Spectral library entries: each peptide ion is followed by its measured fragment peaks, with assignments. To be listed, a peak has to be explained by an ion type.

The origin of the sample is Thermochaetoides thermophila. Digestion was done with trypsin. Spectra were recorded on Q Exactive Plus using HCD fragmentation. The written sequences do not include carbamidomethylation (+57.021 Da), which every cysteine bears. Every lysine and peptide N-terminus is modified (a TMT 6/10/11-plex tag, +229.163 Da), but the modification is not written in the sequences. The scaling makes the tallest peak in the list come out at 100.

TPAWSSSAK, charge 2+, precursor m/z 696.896
(159.091, 7) [W immonium] (230.170, 63) [intact tag] (303.222, 22) [a1]
(331.217, 66) [b1] (376.275, 20) [y1] (430.286, 5) [y2-17]
(447.310, 12) [y2] (499.307, 5) [b3] (531.792, 7) [y8^2+]
(534.347, 11) [y3] (621.374, 13) [y4] (685.387, 9) [b4]
(687.889, 20) [prec-18^2+] (708.407, 29) [y5] (894.487, 16) [y6]
(946.483, 5) [b7] (965.520, 11) [y7] (966.521, 13) [y7 13C]
(1017.507, 5) [b8] (1062.576, 100) [y8]
Posterior probability: 99%

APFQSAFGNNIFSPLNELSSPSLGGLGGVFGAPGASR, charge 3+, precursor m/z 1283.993
(120.080, 16) [F immonium] (175.119, 19) [y1] (230.169, 13) [intact tag]
(262.150, 19) [y2] (301.206, 18) [b1] (454.227, 24) [int(PLNE)]
(487.260, 100) [y5] (558.296, 13) [y6] (615.321, 35) [y7]
(673.383, 31) [b4] (760.420, 30) [b5] (762.386, 38) [y8]
(831.454, 34) [b6] (975.499, 51) [y11] (978.522, 46) [b7]
(1149.588, 29) [b9] (1202.622, 55) [y14] (1263.625, 18) [b10]
(1376.700, 14) [b11] (1377.714, 22) [b11 13C] (1499.789, 33) [y17]
(1500.794, 57) [y17 13C] (1523.782, 28) [b12] (1610.815, 20) [b13]
Posterior probability: 99%

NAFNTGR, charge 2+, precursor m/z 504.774
(112.087, 18) [R-17 immonium] (120.080, 16) [F immonium] (158.092, 45) [y1-17]
(175.118, 82) [y1] (215.113, 29) [y2-17] (230.170, 69) [intact tag]
(232.140, 11) [y2] (316.160, 18) [y3-17] (316.217, 13) [a1]
(333.187, 11) [y3] (344.212, 41) [b1] (387.254, 14) [a2]
(415.249, 65) [b2] (430.202, 13) [y4-17] (447.230, 11) [y4]
(495.768, 24) [prec-18^2+] (496.260, 54) [prec-17^2+] (534.324, 12) [a3]
(562.317, 76) [b3] (594.298, 21) [y5] (648.366, 9) [a4]
(665.336, 47) [y6] (676.361, 100) [b4] (749.412, 14) [a5]
(759.397, 8) [b5-18] (777.407, 41) [b5] (816.423, 9) [b6-18]
(817.408, 9) [b6-17] (834.434, 43) [b6]
Posterior probability: 99%